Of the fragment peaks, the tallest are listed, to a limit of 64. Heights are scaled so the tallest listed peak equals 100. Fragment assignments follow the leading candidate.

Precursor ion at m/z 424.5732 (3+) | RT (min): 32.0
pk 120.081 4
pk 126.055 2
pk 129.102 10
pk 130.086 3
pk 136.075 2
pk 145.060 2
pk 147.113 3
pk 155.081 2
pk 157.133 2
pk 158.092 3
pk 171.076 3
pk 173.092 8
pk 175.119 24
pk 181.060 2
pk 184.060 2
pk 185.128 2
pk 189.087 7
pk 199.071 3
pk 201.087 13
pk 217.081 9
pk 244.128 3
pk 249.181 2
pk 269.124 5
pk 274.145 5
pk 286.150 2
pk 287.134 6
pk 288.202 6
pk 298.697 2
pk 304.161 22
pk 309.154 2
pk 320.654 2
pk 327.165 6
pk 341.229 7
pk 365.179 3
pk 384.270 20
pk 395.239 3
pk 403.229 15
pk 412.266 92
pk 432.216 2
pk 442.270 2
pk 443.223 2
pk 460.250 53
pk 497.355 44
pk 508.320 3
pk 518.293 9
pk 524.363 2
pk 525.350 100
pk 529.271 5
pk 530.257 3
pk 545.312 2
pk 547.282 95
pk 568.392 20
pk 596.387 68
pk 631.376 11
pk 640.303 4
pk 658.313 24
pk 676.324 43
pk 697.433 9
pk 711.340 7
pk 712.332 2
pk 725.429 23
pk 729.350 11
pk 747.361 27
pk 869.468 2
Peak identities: internal SG 145.060; internal LA-28 157.133; y1-17 158.092; internal AE-28 173.092; y1 175.119; internal LA 185.128; internal ES-28 189.087; internal ES-18 199.071; internal AE 201.087; internal ES 217.081; internal SGV 244.128; y5^2 274.145; y2-18 286.150; y2-17 287.134; b6^2 298.697; y2 304.161; b3 341.229; y7-18^2 365.179; a4 384.270; b4-17 395.239; y3 403.229; b4 412.266; y4-17 443.223; y4 460.250; a5 497.355; b5-17 508.320; b5 525.350; y5-18 529.271; y5-17 530.257; y5 547.282; a6 568.392; b6 596.387; y6-18 658.313; y6 676.324; a7 697.433; b7 725.429; y7-18 729.350; y7 747.361
Shortlist:
1. RLAAIAESGVER 99%
Modified residues: none
Molecular formula: C53H94N18O18
Mass error: -1.2 ppm
Share of listed intensity explained: 89%
Precursor neutral mass: 1270.698 Da
Order not fixed by the main ion series: R1-A3

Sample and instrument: The origin of the sample is Homo sapiens. Fragmentation was carried out by HCD.